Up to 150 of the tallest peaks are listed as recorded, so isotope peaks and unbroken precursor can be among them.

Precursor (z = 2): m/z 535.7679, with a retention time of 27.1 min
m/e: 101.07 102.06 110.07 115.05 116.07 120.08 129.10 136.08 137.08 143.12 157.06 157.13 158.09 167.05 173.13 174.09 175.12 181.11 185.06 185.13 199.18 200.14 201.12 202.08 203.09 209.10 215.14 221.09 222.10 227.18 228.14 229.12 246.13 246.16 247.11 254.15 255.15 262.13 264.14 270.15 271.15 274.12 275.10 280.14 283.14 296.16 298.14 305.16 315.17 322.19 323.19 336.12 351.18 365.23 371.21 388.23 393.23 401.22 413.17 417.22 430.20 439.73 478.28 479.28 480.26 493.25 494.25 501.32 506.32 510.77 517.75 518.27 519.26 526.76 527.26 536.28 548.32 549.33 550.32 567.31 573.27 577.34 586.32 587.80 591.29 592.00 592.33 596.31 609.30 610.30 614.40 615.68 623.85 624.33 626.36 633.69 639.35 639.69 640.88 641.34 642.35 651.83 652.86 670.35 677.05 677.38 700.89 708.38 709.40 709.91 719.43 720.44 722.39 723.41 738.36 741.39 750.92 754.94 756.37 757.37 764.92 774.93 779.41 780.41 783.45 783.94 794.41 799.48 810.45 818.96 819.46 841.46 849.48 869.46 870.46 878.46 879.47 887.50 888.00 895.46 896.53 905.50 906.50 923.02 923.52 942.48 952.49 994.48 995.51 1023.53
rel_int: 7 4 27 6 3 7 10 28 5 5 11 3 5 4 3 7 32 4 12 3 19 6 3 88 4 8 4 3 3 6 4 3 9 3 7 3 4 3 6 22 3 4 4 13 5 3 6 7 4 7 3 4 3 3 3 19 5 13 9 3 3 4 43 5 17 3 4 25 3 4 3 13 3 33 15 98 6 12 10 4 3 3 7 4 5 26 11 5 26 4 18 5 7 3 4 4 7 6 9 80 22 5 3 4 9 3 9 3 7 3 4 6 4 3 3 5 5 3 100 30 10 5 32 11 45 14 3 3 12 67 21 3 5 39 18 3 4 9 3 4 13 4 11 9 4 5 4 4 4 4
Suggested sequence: SNIDYGVFR
How sure: 99%
Other contenders: none found
Modified residues: none
Elemental formula: C48H71N13O15
Monoisotopic mass: 1069.5193 Da
Precursor error: +1.9 ppm
Matched intensity: 37%
Neutral mass: 1069.521 Da
Order taken from the database: S1-N2, G6-V7
Labelled peaks: 756.37 [y6] | 202.08 [b2] | 641.34 [y5] | 478.28 [y4] | 869.46 [y7] | 526.76 [precursor-H2O 2+] | 175.12 [y1] | 757.37 [y6 iso1] | 136.08 [imm. Y] | 642.35 [y5 iso1] | 870.46 [y7 iso1] | 527.26 [precursor-H2O 2+ iso1] | 185.06 [b2-NH3] | 413.17 [b4-NH3] | 120.08 [imm. F] | 322.19 [y2] | 305.16 [y2-NH3] | 174.09 [a2] | 298.14 [b3-NH3] | 479.28 [y4 iso1] | 158.09 [y1-NH3] | 137.08 [imm. Y iso1] | 336.12 [int DYG] | 203.09 [b2 iso1] | 315.17 [b3] | 430.20 [b4] | 738.36 [y6-H2O] | 323.19 [y2 iso1]
Apparently also in the isolation window: ILAAHAGLDRVEPGQLINVR, charge 4, m/z 536.31; its peaks: 227.18 [b2] | 388.23 [y3] | 501.32 [y4] | 506.32 [b5] | 614.40 [y5] | 896.53 [y8]

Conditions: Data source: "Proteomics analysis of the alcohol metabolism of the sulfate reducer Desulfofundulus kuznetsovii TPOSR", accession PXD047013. The biological material was derived from Desulfofundulus sp. TPOSR. Experimental condition: strain: TPOSR (DSM 110707); genome: GCF_011393055.1; material: cells; treatment: lactate (20 mM) as electron donor; time: mid-exponential phase. Cleaved with trypsin. For these measurements the instrument was Orbitrap Exploris 480 and fragmentation was done by HCD.